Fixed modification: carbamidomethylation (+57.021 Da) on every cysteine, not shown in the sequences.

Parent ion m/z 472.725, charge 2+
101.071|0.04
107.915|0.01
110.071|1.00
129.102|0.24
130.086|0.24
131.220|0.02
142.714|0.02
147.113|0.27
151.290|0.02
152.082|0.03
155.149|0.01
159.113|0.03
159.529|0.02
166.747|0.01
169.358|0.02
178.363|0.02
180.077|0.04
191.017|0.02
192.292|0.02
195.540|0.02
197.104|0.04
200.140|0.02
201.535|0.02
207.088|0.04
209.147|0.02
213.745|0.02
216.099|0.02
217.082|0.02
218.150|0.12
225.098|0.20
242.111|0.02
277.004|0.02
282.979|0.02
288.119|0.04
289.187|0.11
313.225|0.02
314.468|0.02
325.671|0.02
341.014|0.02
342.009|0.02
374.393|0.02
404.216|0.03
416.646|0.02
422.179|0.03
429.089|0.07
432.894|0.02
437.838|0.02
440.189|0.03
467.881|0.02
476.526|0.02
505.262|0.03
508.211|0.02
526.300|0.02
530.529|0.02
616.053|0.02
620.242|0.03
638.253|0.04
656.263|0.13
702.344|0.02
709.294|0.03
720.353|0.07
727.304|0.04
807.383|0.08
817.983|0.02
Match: HSSQTDAAK
Confidence: 99%
Competing matches: none close
Modified residues: none
Matched intensity: 79%
Assigned peaks:
101.071|0.04 [Imm-Q]
107.915|0.01 [n/a]
110.071|1.00 [Imm-H]
129.102|0.24 [y1-H2O+]
130.086|0.24 [y1-NH3+]
131.220|0.02 [n/a]
142.714|0.02 [n/a]
147.113|0.27 [y1+]
151.290|0.02 [n/a]
152.082|0.03 [n/a]
155.149|0.01 [n/a]
159.113|0.03 [n/a]
159.529|0.02 [n/a]
166.747|0.01 [n/a]
169.358|0.02 [n/a]
178.363|0.02 [n/a]
180.077|0.04 [n/a]
191.017|0.02 [n/a]
192.292|0.02 [n/a]
195.540|0.02 [n/a]
197.104|0.04 [a2+]
200.140|0.02 [y2-H2O+]
201.535|0.02 [n/a]
207.088|0.04 [b2-H2O+]
209.147|0.02 [n/a]
213.745|0.02 [n/a]
216.099|0.02 [int SQ]
217.082|0.02 [int TD]
218.150|0.12 [y2+]
225.098|0.20 [b2+]
242.111|0.02 [n/a]
277.004|0.02 [n/a]
282.979|0.02 [n/a]
288.119|0.04 [int TDA]
289.187|0.11 [y3+]
313.225|0.02 [n/a]
314.468|0.02 [n/a]
325.671|0.02 [n/a]
341.014|0.02 [n/a]
342.009|0.02 [n/a]
374.393|0.02 [n/a]
404.216|0.03 [y4+]
416.646|0.02 [n/a]
422.179|0.03 [b4-H2O+]
429.089|0.07 [n/a]
432.894|0.02 [n/a]
437.838|0.02 [n/a]
440.189|0.03 [b4+]
467.881|0.02 [n/a]
476.526|0.02 [n/a]
505.262|0.03 [y5+]
508.211|0.02 [n/a]
526.300|0.02 [n/a]
530.529|0.02 [n/a]
616.053|0.02 [n/a]
620.242|0.03 [n/a]
638.253|0.04 [b6-H2O+]
656.263|0.13 [b6+]
702.344|0.02 [y7-H2O+]
709.294|0.03 [b7-H2O+]
720.353|0.07 [y7+]
727.304|0.04 [b7+]
807.383|0.08 [y8+]
817.983|0.02 [n/a]

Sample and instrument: Source species: Homo sapiens. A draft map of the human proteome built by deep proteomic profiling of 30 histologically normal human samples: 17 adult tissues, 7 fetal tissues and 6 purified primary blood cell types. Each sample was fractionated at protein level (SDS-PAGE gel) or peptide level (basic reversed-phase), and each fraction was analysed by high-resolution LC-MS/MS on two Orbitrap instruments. Recorded for this sample: clinical group: histologically normal; time: adult; material: CD4+ T cells; extract: basic reversed-phase peptide fractionation; method: basic reversed-phase fractionation, LTQ Orbitrap Velos; fraction: 16. The digesting enzyme was trypsin. Fragmentation was done with HCD.